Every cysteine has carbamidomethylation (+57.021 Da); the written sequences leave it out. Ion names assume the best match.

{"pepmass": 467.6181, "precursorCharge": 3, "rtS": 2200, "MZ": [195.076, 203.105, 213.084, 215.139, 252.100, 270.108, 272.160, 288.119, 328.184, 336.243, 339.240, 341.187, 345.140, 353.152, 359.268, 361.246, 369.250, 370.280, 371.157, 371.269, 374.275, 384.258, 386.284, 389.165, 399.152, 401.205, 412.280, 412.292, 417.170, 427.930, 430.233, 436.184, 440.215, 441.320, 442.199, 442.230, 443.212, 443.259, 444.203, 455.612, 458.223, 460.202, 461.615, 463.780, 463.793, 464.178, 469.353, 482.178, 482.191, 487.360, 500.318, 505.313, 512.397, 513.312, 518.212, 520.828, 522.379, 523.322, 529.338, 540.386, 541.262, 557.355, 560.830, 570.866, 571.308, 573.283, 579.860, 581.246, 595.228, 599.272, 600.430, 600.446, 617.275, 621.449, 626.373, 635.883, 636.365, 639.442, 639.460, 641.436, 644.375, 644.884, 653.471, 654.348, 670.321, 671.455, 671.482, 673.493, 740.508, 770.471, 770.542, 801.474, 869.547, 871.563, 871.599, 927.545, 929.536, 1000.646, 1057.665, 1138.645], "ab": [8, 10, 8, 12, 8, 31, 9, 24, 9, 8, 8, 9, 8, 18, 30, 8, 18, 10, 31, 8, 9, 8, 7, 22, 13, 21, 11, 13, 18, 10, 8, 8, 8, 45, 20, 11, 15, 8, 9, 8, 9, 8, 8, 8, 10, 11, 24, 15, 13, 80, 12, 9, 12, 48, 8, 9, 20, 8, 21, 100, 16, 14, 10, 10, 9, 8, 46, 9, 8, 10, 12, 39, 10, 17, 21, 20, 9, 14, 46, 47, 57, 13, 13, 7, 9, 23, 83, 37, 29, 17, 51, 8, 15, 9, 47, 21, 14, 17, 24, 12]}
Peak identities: 359.268: y3; 487.360: y4; 600.446: y5; 671.482: y6; 336.243: y6^2; 770.542: y7; 871.599: y8; 1000.646: y9; 1057.665: y10; 529.338: y10^2; 579.860: y11^2; 644.375: y12^2; 401.205: b4; 469.353: y4-18; 520.828: y10-17^2; 626.373: b12-18^2; 215.139: a2; 461.615: precursor-18^3; 270.108: internal ETG-18; 272.160: internal TVA; 288.119: internal ETG; 370.280: internal IKK; 389.165: internal TGET; 412.292: internal VAIK; 441.320: internal AIKK
Candidates, best first: {"LETGETVAIKKVL": "near certain"}
Modified residues: none
Formula: C63H113N15O20
Theoretical neutral mass: 1399.8286 Da
Mass error: +2.7 ppm
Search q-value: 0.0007
Observed mass: 1399.832 Da
Cleavage: one end was not made by the enzyme
Stretches of unproven order: K11-L13

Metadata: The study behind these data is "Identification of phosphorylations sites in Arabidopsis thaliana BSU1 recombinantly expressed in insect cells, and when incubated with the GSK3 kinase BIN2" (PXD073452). Species: Arabidopsis thaliana. Recombinant proteins run on SDS-PAGE, Coomassie-stained bands excised and digested with trypsin or chymotrypsin; nano-LC C18 reversed-phase separation with data-dependent MS/MS on a timsTOF Pro (PASEF) or Orbitrap Fusion (HCD, ion trap MS2). The enzyme used for digestion was chymotrypsin.